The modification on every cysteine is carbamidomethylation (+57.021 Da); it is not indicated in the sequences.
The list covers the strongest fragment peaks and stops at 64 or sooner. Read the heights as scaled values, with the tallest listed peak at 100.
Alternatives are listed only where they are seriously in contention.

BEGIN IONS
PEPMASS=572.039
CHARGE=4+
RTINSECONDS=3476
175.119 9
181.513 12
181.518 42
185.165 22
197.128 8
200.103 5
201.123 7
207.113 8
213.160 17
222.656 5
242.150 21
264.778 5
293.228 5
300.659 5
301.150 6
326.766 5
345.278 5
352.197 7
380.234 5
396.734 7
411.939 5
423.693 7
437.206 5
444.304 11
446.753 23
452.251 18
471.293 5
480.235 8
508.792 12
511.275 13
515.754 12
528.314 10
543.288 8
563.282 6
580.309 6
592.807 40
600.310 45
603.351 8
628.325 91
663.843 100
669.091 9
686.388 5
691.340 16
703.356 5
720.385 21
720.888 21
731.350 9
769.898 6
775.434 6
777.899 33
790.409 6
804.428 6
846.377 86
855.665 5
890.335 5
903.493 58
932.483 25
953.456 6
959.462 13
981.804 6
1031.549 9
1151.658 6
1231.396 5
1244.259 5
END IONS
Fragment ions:
y1	175.119
y3	444.304
y3(2+)	222.656
y7(2+)	446.753
y8(2+)	511.275
y9(2+)	592.807
y10(2+)	628.325
y11(2+)	663.843
y12(2+)	720.385
y13(2+)	777.899
b5	543.288
b6	600.310
b6(2+)	300.659
b7	731.350
b8	846.377
b8(2+)	423.693
b9	959.462
b9(2+)	480.235
b10(2+)	515.754
a7	703.356
y12(2+) 13C	720.888
Putative peptide: RLGESGMDLAAYEGYLDLRR [0.99]
PTMs: none; Molecular formula: C98H157N29O32S; Bonds covered: 11 of 19; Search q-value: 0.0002; Source protein: asparagine--tRNA ligase (CHLRE_03g193800v5, A0A2K3DYJ4); Position in protein: 440-459; Taxon: Chlamydomonas reinhardtii

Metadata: The sample analysed here came from Chlamydomonas reinhardtii. Recorded for this sample: strain: CC-4422 (dhc1b-3, mt+); genotype: dhc1b-3 temperature-sensitive dynein-2 heavy chain mutant; material: cilia; treatment: 34 °C for 10 hours, in situ DSSO cross-linking; medium: Tris-acetate-phosphate (TAP); extract: DSSO cross-linked peptides, size exclusion chromatography fraction; fraction: SEC C4. The proteins underwent trypsin digestion. These spectra were measured on Orbitrap Eclipse.